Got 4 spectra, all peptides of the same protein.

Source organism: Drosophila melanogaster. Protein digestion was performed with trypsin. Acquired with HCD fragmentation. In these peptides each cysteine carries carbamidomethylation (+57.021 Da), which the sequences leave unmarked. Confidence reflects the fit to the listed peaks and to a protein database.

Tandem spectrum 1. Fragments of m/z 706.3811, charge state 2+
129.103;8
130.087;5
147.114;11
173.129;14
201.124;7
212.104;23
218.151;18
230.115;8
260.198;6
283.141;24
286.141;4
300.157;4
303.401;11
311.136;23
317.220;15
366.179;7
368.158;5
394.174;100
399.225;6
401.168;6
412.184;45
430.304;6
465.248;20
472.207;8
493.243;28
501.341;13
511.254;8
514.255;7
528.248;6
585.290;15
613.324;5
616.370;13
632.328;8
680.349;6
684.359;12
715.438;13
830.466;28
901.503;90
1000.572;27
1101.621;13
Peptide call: (pyro)-QAGATVADVDALVAK
ID confidence: almost certain
Runners-up: -
Peak labels:
147.11,y1+
218.15,y2+
317.22,y3+
430.30,y4+
501.34,y5+
616.37,y6+
715.44,y7+
830.47,y8+
901.50,y9+
1000.57,y10+
1101.62,y11+
311.14,b4+
412.18,b5+
511.25,b6+
129.10,y1-H2O+
130.09,y1-NH3+
201.12,y2-NH3+
394.17,b5-H2O+
493.24,b6-H2O+
212.10,a3+
283.14,a4+
230.12,internal-GAT
286.14,internal-VAD
300.16,internal-DAL
399.23,internal-VDAL
401.17,internal-ADVD

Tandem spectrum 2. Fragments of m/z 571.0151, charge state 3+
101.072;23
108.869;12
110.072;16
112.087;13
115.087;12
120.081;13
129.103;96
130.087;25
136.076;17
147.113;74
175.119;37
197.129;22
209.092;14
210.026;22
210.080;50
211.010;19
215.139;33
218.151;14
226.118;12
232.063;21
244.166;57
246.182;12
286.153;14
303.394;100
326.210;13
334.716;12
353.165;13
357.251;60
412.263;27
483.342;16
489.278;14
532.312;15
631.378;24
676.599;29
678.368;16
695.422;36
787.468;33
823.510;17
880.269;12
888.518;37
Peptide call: VRVKPDKTGVVTQGVK
ID confidence: almost certain
Runners-up: -
Peak labels:
147.11,y1+
246.18,y2+
532.31,y5+
631.38,y6+
787.47,y8+
888.52,y9+
483.34,b4+
695.42,b6+
823.51,b7+
412.26,b7++
129.10,y1-H2O+
130.09,y1-NH3+
101.07,imm Q
112.09,imm R-NH3

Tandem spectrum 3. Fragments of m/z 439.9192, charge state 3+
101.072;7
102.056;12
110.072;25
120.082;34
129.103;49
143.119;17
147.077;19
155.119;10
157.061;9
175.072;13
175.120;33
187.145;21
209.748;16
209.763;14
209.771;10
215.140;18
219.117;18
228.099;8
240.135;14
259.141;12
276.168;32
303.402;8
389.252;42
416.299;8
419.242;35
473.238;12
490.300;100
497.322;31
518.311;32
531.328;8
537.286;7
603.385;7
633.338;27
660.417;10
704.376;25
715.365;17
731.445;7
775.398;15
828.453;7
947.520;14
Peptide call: IEKTDAGLTITR
ID confidence: almost certain
Runners-up: -
Peak labels:
175.12,y1+
276.17,y2+
389.25,y3+
490.30,y4+
603.39,y5+
731.45,y7+
947.52,y9+
715.37,b7+
828.45,b8+
259.14,y2-NH3+
215.14,a2+
102.06,imm E

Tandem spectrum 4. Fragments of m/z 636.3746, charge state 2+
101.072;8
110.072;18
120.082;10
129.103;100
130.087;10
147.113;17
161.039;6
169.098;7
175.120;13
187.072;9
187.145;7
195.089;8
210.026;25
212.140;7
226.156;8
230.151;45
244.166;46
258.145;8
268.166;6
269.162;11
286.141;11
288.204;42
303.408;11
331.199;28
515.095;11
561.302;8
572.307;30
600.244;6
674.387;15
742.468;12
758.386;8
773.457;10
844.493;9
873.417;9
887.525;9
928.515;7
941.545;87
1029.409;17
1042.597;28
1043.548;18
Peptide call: TKTPAVLSADLR
ID confidence: almost certain
Runners-up: -
Peak labels:
175.12,y1+
288.20,y2+
561.30,y5+
674.39,y6+
773.46,y7+
844.49,y8+
941.55,y9+
1042.60,y10+
230.15,b2+
331.20,b3+
212.14,b2-H2O+
268.17,internal-PAV

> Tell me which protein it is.
Electron transfer flavoprotein subunit beta (Etfb, Q8MR58).

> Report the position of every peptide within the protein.
VRVKPDKTGVVTQGVK (19-34), IEKTDAGLTITR (152-163), TKTPAVLSADLR (174-185), QAGATVADVDALVAK (233-247).

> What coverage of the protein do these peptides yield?
55 of 254 amino acid residues (22%).